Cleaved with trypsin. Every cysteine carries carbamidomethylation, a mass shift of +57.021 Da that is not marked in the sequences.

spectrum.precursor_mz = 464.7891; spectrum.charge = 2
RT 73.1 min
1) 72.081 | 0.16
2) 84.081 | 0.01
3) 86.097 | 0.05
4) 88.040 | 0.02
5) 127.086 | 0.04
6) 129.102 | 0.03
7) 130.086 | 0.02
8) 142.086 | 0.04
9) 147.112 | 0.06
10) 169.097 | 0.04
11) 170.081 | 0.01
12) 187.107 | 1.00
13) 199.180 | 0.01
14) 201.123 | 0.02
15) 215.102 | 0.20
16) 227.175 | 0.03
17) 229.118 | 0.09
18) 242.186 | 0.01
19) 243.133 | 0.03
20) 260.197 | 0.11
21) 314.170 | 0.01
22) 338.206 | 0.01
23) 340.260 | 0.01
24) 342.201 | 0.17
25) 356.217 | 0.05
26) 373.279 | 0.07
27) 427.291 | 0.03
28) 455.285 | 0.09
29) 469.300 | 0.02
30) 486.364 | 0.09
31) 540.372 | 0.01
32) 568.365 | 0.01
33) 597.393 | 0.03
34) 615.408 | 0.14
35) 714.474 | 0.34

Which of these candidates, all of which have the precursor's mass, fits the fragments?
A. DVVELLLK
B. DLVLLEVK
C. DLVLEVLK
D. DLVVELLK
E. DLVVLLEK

(A)

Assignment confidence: firm
Marked peaks:
  147.112 y1
  260.197 y2
  373.279 y3
  486.364 y4
  615.408 y5
  714.474 y6
  215.102 b2
  314.170 b3
  129.102 y1-H2O
  130.086 y1-NH3
  242.186 y2-H2O
  597.393 y5-H2O
  88.040 a1
  187.107 a2
  199.180 int(LL-CO)
  201.123 int(VE-CO)
  227.175 int(LL)
  229.118 int(VE)
  243.133 int(EL)
  338.206 int(ELL-H2O)
  340.260 int(LLL)
  342.201 int(VEL)
  356.217 int(ELL)
  455.285 int(VELL)
  469.300 int(ELLL)
  72.081 immonium V
  84.081 immonium K-NH3
  86.097 immonium L/I